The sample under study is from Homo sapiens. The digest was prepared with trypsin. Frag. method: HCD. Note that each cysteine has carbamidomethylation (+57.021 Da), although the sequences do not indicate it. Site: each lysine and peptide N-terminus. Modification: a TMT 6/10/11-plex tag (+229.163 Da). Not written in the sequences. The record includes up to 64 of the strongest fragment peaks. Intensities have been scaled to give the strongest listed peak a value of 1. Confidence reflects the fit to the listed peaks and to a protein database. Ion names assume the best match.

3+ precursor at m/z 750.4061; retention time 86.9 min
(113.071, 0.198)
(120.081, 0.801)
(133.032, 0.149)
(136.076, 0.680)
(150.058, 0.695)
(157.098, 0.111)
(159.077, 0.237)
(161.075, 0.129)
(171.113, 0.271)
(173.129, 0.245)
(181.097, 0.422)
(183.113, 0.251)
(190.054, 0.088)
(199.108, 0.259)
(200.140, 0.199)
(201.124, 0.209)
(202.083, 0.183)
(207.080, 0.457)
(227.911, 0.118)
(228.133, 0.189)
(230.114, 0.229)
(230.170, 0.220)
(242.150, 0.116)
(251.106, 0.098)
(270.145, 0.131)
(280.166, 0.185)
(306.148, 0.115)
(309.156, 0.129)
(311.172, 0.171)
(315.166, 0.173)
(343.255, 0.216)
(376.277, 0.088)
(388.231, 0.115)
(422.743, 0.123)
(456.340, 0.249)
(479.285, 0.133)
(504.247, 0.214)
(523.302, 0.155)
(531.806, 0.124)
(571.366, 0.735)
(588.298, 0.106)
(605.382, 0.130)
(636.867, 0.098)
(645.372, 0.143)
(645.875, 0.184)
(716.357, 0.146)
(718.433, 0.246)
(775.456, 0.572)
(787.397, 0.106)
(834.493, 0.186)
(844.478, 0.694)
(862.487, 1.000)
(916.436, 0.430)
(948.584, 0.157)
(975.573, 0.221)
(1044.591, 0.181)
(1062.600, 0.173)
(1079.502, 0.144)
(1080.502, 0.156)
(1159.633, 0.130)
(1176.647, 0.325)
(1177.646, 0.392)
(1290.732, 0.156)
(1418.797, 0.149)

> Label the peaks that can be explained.
y1 +M = 150.058, y2 +G = 207.080, y3 +V = 306.148, y5 +PT = 504.247, b1 +L = 343.255, b2 +L = 456.340, b3 +D = 571.366, b4 +F = 718.433, b5 +G = 775.456, b6 +S = 862.487, b7 +L = 975.573, b8 +S = 1062.600, b9 +N = 1176.647, b6-H2O = 844.478, b8-H2O = 1044.591, a6 = 834.493, int VG = 157.098, int PT-CO = 171.113, int SL-CO = 173.129, int PT-H2O = 181.097, int SL-H2O = 183.113, int PT = 199.108, int NL-CO = 200.140, int SL = 201.124, int SN = 202.083, int NL = 228.133, int TQ = 230.114, int LQ = 242.150, int LSN = 315.166, imm. F = 120.081, cleaved tag = 230.170, b9 iso1 = 1177.646

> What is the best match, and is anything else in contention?
#1 LLDFGSLSNLQVTQPTVGM | almost certain, 99%

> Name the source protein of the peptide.
Small ribosomal subunit protein eS17 (RPS17, P08708), residues 108 to 126.

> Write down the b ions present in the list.
b1, b2, b3, b4, b5, b6, b7, b8 and b9.

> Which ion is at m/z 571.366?
The peak at m/z 571.366 is assigned to b3, which represents the first 3 residues (LLD), charge 1+.

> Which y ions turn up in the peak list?
y1, y2, y3 and y5.